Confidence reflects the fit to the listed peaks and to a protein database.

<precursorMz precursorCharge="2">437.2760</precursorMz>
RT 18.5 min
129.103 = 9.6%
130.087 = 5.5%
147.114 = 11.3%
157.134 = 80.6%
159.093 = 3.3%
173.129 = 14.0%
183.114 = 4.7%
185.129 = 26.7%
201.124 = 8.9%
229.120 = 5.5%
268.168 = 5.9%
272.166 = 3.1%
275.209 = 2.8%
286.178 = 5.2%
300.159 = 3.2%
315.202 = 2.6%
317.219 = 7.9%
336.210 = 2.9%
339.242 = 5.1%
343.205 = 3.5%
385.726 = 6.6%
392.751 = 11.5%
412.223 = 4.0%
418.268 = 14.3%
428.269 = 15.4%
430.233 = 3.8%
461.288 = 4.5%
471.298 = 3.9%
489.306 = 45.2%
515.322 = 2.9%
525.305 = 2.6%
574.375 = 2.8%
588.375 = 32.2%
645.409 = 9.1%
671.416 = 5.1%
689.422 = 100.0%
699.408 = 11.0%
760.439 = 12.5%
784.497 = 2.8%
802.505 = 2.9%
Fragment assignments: 129.103 y1-H2O, 130.087 y1-NH3, 147.114 y1, 157.134 a2, 185.129 b2, 201.124 y4-NH3(2+), 268.168 b3-H2O, 286.178 b3, 317.219 y3, 336.210 y7-H2O(2+), 392.751 y8-H2O(2+), 418.268 y4, 428.269 precursor-H2O(2+), 471.298 y5-H2O, 489.306 y5, 588.375 y6, 671.416 y7-H2O, 689.422 y7, 784.497 y8-H2O, 802.505 y8
Top candidate: ALTVATGIK
Confidence: confident, 99%
Alternative assignments: none
Precursor error: +5.0 ppm
Intensity explained: 79%
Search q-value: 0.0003
Observed mass: 872.537 Da
Order not fixed by the main ion series: G7-I8

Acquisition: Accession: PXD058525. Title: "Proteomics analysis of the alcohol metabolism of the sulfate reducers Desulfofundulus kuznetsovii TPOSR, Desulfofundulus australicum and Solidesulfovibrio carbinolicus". Sample details: material: cells; genotype: wild type; treatment: electron donor: methanol; dose: 20 mM; medium: sulfate basal medium with cobalt and vitamin B12; time: mid-exponential phase. Proteins were proteolysed with trypsin. Acquisition: HCD on Orbitrap Exploris 480.